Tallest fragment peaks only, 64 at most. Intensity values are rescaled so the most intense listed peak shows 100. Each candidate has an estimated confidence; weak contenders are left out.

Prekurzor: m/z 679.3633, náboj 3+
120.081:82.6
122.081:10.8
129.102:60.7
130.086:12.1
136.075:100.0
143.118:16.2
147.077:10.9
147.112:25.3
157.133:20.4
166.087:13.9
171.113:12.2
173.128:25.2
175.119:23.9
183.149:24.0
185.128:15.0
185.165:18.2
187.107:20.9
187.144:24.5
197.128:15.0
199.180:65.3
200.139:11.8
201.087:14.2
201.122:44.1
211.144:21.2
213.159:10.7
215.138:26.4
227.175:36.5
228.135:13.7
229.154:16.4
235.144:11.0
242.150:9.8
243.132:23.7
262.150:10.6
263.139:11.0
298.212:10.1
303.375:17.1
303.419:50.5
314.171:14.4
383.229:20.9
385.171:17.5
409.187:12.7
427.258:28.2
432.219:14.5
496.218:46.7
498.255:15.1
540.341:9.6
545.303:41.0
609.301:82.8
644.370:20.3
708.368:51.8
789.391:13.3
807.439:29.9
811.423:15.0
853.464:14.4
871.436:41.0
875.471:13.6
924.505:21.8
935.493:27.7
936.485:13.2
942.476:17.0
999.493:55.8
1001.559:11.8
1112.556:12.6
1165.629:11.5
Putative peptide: IIAELPSEALGAYVISM[Oxidation]SR
Chance of being right: 99%
Mods: oxidation on M17 | Mass error: +1.0 ppm | Explained intensity: 71%
Explained peaks:
* 136.075 = Y immonium
* 143.118 = internal-LG-CO
* 157.133 = internal-IA-CO
* 171.113 = internal-LG
* 173.128 = internal-IS-CO
* 175.119 = y(1)
* 183.149 = internal-LP-CO
* 185.128 = internal-IA
* 185.165 = internal-VI-CO
* 199.180 = a(2)
* 201.087 = internal-AE
* 201.122 = internal-IS
* 211.144 = internal-LP
* 213.159 = internal-VI
* 215.138 = internal-EL-CO
* 227.175 = b(2)
* 235.144 = internal-YV-CO
* 242.150 = internal-ALG
* 243.132 = internal-EL
* 262.150 = y(2)
* 263.139 = internal-YV
* 298.212 = b(3)
* 314.171 = internal-IAE
* 385.171 = internal-PSEA
* 409.187 = y(3)
* 427.258 = b(4)
* 432.219 = y(4)-CH4SO
* 496.218 = y(4)
* 498.255 = internal-PSEAL
* 540.341 = b(5)
* 545.303 = y(5)-CH4SO
* 609.301 = y(5)
* 644.370 = y(6)-CH4SO
* 708.368 = y(6)
* 807.439 = y(7)-CH4SO
* 853.464 = b(8)
* 871.436 = y(7)
* 924.505 = b(9)
* 935.493 = y(9)-CH4SO
* 942.476 = y(8)
* 999.493 = y(9)
* 1112.556 = y(10)
* 1165.629 = b(12)

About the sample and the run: The proteins were cleaved with trypsin. Spectra were acquired by HCD fragmentation.